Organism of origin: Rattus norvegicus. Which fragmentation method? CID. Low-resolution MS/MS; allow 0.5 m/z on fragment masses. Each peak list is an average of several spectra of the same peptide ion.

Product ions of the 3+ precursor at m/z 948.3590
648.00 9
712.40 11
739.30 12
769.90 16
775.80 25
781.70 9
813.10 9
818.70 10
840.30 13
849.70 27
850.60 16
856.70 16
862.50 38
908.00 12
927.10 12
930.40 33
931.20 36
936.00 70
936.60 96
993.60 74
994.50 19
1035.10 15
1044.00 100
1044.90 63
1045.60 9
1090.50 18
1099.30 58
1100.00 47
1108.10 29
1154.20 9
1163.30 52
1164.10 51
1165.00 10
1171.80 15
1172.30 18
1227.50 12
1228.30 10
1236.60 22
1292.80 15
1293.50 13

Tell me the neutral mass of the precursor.
By the relation M = (m/z − 1.00728) × 3, M is 2842.055 Da.

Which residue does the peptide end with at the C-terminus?
Lysine [K].

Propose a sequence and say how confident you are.
  EELEQQTDGDC[Carbamidomethyl]DEEDDDKDGEM[Oxidation]PK [99%]

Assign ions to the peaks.
648.00 = y11++, 712.40 = y12++, 739.30 = b6-H2O+ or y19+++, 769.90 = y13++, 840.30 = b7-H2O+ or b14++, 849.70 = y14++, 862.50 = y22+++, 936.00 = y16++, 993.60 = y17++, 1044.00 = y18++, 1108.10 = y19++, 1172.30 = y20++, 1236.60 = y21++

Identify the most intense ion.
What appears at m/z 1044.00 is y18++, namely the last 18 residues (TDGDCDEEDDDKDGEMPK), charge 2+.

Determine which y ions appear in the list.
y11, y12, y13, y14, y16, y17, y18, y19, y20, y21 and y22.

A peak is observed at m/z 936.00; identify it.
The ion y16++ gives the peak at m/z 936.00; it corresponds to the last 16 residues (GDCDEEDDDKDGEMPK), charge 2+.